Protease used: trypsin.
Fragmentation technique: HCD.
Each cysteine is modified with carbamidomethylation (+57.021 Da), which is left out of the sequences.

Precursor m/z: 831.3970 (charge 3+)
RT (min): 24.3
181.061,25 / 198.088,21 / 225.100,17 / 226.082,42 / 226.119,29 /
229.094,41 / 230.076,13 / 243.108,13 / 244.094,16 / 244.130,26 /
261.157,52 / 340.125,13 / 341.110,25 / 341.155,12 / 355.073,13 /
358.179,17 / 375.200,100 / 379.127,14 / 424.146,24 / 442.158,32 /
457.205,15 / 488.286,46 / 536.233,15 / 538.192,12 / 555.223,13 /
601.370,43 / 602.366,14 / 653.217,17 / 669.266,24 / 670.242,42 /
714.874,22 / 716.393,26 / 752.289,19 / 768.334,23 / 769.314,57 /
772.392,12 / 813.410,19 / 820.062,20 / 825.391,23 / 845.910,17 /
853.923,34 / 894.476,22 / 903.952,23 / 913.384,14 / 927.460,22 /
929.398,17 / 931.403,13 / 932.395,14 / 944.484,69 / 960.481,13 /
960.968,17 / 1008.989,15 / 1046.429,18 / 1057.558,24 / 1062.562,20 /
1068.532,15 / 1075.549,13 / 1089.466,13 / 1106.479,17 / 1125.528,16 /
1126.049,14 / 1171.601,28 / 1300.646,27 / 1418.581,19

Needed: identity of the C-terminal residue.
That is lysine (K).

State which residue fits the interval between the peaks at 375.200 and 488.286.
Gap: 113.086 | Match: leucine or isoleucine (L/I) | Residue mass: 113.084

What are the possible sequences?
#1 QNDTNNVYDKENLNNDLLNNK (confidence 99%)

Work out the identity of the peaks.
{"b2-H2O": 225.100, "b2-NH3": 226.082, "NN internal": 229.094, "ND internal": 230.076, "b2": 243.108, "EN internal": 244.094, "y2-NH3": 244.130, "y2": 261.157, "b3-H2O": 340.125, "b3-NH3": 341.110, "y3-NH3": 358.179, "y3": 375.200, "b4-NH3": 442.158, "LNND internal": 457.205, "y4": 488.286, "YDKE internal": 536.233, "b5-H2O": 555.223, "y5": 601.370, "b6-H2O": 669.266, "b6-NH3": 670.242, "y12++": 714.874, "y6": 716.393, "b7-H2O": 768.334, "b7-NH3": 769.314, "y13++": 772.392, "y7-NH3": 813.410, "p-H2O+++": 825.391, "y14++": 853.923, "y8-NH3": 927.460, "b8-H2O": 931.403, "y8": 944.484, "y16++": 960.481, "y17-NH3++": 1008.989, "b9-H2O": 1046.429, "y9": 1057.558, "y19++": 1125.528, "y10": 1171.601, "y11": 1300.646, "b12-NH3": 1418.581}

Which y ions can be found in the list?
y2, y3, y4, y5, y6, y8, y9, y10, y11, y12, y13, y14, y16 and y19.

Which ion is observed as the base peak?
At m/z 375.200: y3, corresponding to the last 3 residues (NNK), charge 1+.